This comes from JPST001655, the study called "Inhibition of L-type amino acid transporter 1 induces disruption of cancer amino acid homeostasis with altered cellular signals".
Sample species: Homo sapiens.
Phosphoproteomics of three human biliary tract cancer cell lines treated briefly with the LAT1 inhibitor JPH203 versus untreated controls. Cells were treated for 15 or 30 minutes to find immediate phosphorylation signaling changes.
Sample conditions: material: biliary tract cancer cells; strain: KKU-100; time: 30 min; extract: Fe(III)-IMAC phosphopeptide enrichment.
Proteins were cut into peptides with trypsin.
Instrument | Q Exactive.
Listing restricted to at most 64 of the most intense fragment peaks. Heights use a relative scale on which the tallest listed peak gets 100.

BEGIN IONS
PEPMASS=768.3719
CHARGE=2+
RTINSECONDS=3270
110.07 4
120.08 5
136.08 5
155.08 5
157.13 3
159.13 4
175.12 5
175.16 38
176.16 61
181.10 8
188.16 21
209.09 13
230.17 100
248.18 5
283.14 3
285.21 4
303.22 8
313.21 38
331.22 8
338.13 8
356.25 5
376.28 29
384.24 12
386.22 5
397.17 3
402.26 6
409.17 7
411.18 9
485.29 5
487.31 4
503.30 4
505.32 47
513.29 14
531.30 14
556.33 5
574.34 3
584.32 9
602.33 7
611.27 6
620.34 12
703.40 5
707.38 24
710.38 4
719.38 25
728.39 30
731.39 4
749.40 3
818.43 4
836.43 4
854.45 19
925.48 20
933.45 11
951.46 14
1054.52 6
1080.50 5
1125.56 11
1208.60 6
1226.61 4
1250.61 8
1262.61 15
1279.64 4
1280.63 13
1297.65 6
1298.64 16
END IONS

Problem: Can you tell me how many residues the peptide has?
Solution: A total of 9 residues.

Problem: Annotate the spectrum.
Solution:
| m/z | ion |
|---|---|
| 376.28 | y1 |
| 505.32 | y2 |
| 620.34 | y3 |
| 707.38 | y4 |
| 854.45 | y5 |
| 925.48 | y6 |
| 1054.52 | y7 |
| 1125.56 | y8 |
| 411.18 | b1 |
| 611.27 | b3 |
| 487.31 | y2-H2O |
| 602.33 | y3-H2O |
| 836.43 | y5-H2O |
| 384.24 | b2-H3PO4 |
| 513.29 | b3-H3PO4 |
| 584.32 | b4-H3PO4 |
| 731.39 | b5-H3PO4 |
| 818.43 | b6-H3PO4 |
| 933.45 | b7-H3PO4 |
| 719.38 | precursor-H3PO4^2 |
| 120.08 | imm. F |
| 230.17 | whole tag |

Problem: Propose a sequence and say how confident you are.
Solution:
* [+229.1629]-T[+79.9663]AEAFSDEK[+229.1629] 99%

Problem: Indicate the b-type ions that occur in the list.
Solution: b1 and b3.

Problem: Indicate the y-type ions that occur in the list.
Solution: y1, y2, y3, y4, y5, y6, y7 and y8.

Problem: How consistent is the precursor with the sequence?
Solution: m/z (calc) = 768.3734; error = -1.9 ppm.

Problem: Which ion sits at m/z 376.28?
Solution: m/z 376.28: y1, the last residue (K), charge 1+.